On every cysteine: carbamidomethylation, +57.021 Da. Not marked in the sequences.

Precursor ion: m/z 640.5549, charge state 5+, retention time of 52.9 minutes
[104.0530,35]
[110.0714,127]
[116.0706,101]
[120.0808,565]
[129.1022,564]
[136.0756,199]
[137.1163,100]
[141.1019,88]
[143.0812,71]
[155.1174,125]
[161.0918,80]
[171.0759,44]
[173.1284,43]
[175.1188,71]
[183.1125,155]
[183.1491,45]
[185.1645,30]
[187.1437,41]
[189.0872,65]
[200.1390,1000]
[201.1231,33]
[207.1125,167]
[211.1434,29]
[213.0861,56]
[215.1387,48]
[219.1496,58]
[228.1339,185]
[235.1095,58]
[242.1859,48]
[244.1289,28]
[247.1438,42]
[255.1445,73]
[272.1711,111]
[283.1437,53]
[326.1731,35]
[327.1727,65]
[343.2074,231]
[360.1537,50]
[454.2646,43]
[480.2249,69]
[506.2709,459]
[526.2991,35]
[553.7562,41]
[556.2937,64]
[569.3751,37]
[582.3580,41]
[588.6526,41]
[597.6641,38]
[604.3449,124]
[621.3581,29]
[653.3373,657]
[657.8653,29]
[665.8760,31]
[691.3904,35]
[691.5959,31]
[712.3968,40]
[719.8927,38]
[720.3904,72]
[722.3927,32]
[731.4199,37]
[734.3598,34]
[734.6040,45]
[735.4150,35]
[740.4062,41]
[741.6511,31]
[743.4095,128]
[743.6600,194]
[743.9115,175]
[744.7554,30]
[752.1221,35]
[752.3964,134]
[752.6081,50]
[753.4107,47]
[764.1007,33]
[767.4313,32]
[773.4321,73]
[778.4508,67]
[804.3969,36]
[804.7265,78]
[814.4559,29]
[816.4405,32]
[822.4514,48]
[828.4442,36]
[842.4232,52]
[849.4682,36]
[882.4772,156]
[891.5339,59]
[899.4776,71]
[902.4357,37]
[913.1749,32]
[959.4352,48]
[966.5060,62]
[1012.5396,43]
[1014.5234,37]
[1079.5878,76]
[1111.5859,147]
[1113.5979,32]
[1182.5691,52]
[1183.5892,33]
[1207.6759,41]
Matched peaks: {"175.1188": "y1 +R", "272.1711": "y2 +P", "343.2074": "y3 +A", "506.2709": "y4 +Y", "653.3373": "y5 +F", "327.1727": "y5++", "899.4776": "y7 +FV", "719.8927": "y12++", "882.4772": "y15++ +PID", "588.6526": "y15+++", "228.1339": "b2 +NI", "255.1445": "y2-NH3", "814.4559": "b14-NH3++", "200.1390": "a2", "173.1284": "internal IS-CO", "183.1125": "internal IS-H2O", "183.1491": "internal PI-CO", "201.1231": "internal IS", "207.1125": "internal SF-CO", "211.1434": "internal PI", "213.0861": "internal PD", "219.1496": "internal FV-CO", "235.1095": "internal SF", "242.1859": "internal IK", "244.1289": "internal DK", "247.1438": "internal FV", "326.1731": "internal PID", "360.1537": "internal PDF", "454.2646": "internal KPID", "582.3580": "internal PIDKK", "120.0808": "immonium F", "136.0756": "immonium Y", "720.3904": "y12++ isotope"}
Proposed sequence: NISFNDKKFVIKPIDKKAPDFVFYAPR selected as M+1
Conf.: highly likely
Mods: none | Calculated monoisotopic mass: 3196.7437 Da | Bonds covered: 9 of 26 | Observed mass: 3197.738 Da (M+1 peak) | Order not shown by the fragments: N1-I2, S3-K12, P13-D15, K16-D20, F21-V22

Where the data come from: The sample was prepared from Homo sapiens. Sample conditions: material: cell lysate; method: SILAC, Q Exactive; silac pair: MCF-10A vs MCF-7. enzyme=trypsin. Ions fragmented via HCD.